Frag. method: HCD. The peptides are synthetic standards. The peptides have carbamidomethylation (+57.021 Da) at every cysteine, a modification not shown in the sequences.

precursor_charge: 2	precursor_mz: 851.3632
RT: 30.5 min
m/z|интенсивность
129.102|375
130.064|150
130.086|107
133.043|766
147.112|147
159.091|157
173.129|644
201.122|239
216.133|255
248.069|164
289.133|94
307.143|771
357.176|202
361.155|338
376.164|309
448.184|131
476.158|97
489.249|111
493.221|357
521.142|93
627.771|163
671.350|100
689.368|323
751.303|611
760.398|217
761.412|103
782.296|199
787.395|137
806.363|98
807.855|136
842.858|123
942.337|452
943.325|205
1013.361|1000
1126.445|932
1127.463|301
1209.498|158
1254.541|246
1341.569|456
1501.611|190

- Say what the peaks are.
  y7 at 1013.361; y8 at 1126.445; y2 at 307.143; immonium C(cam) at 133.043; a2 at 173.129; y11²⁺ at 751.303; y10 at 1341.569; y6 at 942.337; y1-H2O at 129.102; y3 at 493.221; b3 at 361.155; b6 at 689.368; internal CSK at 376.164; internal SK at 216.133; y9 at 1254.541; b2 at 201.122; b7 at 760.398; y5 at 782.296; y11 at 1501.611; internal CS at 248.069; y9²⁺ at 627.771; b10 at 1209.498; immonium W at 159.091; y1 at 147.112; y12²⁺ at 807.855; b4 at 448.184; precursor-NH3²⁺ at 842.858; internal LCSK at 489.249; y1-NH3 at 130.086; b6-H2O at 671.350; internal CEW at 476.158; y2-H2O at 289.133

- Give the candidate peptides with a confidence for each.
  - SLCSKLACCEWCK	0.99